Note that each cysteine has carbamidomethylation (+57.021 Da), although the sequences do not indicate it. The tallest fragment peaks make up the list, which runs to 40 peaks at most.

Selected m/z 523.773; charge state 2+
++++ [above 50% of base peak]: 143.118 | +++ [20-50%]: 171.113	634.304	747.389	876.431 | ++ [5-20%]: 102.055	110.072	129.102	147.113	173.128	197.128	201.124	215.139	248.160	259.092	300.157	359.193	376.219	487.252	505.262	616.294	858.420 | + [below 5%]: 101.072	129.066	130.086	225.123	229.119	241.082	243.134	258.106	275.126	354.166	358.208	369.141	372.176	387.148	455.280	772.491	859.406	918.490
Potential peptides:
#1 AVEIEEQTK, 0.99
PTMs: none; Elemental formula: C44H75N11O18; Intensity explained: 87%; Backbone bonds with an ion: 7 of 8; Protein match: Prolactin (PRL, P01236); Taxon: Homo sapiens; Precursor neutral mass: 1045.531 Da
Interpreted peaks:
143.118	a2
171.113	b2
876.431	y7
634.304	y5
747.389	y6
505.262	y4
858.420	y7-H2O
300.157	b3
102.055	imm E
248.160	y2
215.139	int(EI-CO)
129.102	y1-H2O
616.294	y5-H2O
147.113	y1
359.193	y3-NH3
376.219	y3
487.252	y4-H2O
201.124	int(VE-CO)
259.092	int(EE)
358.208	y3-H2O
229.119	int(VE)
225.123	int(EI-H2O)
243.134	int(EI)
241.082	int(EE-H2O)
130.086	y1-NH3
354.166	int(EIE-H2O)
859.406	y7-NH3
372.176	int(EIE)
101.072	imm Q

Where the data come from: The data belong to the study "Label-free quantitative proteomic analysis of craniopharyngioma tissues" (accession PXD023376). Material from Homo sapiens was analysed. Experimental condition: material: tumor tissue; clinical group: adamantinomatous craniopharyngioma. Cleavage enzyme: trypsin. Spectra from Q Exactive Plus, fragmentation method HCD.